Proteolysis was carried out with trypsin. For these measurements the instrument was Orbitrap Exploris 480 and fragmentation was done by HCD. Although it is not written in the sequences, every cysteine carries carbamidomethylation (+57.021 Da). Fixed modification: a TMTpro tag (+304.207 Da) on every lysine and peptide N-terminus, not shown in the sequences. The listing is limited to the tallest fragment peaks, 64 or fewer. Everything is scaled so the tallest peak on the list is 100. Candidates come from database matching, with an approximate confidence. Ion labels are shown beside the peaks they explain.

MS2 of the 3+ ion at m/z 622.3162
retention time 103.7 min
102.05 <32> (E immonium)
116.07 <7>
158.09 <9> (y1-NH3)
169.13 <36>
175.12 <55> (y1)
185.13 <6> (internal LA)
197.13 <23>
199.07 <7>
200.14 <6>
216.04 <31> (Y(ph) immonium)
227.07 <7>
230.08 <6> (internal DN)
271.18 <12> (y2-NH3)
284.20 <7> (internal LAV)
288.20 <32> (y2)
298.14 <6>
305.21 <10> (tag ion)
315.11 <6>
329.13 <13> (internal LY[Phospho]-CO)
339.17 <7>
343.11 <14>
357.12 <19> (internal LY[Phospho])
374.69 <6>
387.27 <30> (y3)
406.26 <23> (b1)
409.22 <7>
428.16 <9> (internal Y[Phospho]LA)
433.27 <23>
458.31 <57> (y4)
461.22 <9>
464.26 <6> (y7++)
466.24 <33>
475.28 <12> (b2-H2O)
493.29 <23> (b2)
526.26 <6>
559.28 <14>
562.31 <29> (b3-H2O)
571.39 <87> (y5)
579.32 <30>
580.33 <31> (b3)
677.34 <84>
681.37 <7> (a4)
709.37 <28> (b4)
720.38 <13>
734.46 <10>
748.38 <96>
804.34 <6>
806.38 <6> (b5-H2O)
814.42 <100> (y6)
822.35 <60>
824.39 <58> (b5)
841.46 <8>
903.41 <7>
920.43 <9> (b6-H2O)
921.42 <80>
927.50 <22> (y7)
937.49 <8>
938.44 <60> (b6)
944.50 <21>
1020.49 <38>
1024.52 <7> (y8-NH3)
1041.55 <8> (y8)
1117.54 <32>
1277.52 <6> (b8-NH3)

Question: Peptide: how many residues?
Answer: The peptide has 13 residues.

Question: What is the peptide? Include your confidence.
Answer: TSSEDNLY[Phospho]LAVLR
Est. probability: 0.99

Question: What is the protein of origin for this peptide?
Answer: Isoform 4 of Plectin (PLEC, Q15149-4), residues 19 to 31.

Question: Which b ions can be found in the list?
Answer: b1, b2, b3, b4, b5 and b6.